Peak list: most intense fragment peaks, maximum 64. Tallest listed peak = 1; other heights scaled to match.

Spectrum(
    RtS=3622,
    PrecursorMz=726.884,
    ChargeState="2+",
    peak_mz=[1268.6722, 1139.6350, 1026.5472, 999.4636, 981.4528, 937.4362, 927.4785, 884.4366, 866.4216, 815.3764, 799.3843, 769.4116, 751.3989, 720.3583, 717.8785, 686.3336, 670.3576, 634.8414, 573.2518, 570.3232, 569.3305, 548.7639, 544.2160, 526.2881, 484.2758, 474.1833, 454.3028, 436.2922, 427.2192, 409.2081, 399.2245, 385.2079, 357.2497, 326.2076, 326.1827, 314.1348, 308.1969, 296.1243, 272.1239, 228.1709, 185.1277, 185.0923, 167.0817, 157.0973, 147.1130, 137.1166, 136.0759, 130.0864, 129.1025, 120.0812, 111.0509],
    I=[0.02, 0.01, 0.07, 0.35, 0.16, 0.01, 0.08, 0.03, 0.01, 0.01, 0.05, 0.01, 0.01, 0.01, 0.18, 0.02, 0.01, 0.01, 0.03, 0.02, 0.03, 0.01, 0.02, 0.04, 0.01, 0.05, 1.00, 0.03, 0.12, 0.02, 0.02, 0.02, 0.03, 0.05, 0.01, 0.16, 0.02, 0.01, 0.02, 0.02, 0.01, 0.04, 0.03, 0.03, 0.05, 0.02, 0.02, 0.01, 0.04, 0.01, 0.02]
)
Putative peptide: [Acetyl]-AAEIVKDDDPPIK, 80%; else something else, 20%
Observed mass: 1451.753 Da
Peak annotations: 129.1025 = y1-H2O, 130.0864 = y1-NH3, 147.1130 = y1, 157.0973 = a2, 167.0817 = b2-H2O, 185.0923 = b2, 228.1709 = int VK, 296.1243 = b3-H2O, 308.1969 = int PPI, 314.1348 = b3, 357.2497 = y3, 385.2079 = b7++, 399.2245 = a4, 409.2081 = b4-H2O, 427.2192 = b4, 436.2922 = y4-H2O, 454.3028 = y4, 474.1833 = int KDDD, 526.2881 = b5, 548.7639 = b10++, 569.3305 = y5, 570.3232 = y10++, 634.8414 = y11++, 670.3576 = y12++, 717.8785 = p-H2O++, 751.3989 = b7-H2O, 769.4116 = b7, 799.3843 = y7, 866.4216 = b8-H2O, 884.4366 = b8, 927.4785 = y8, 981.4528 = b9-H2O, 999.4636 = b9, 1026.5472 = y9, 1139.6350 = y10, 1268.6722 = y11

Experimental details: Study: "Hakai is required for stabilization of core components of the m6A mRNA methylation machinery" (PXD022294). Sample source (organism): Drosophila melanogaster. Proteolytic enzyme: trypsin. Spectra were acquired by HCD fragmentation; the instrument was Q Exactive Plus.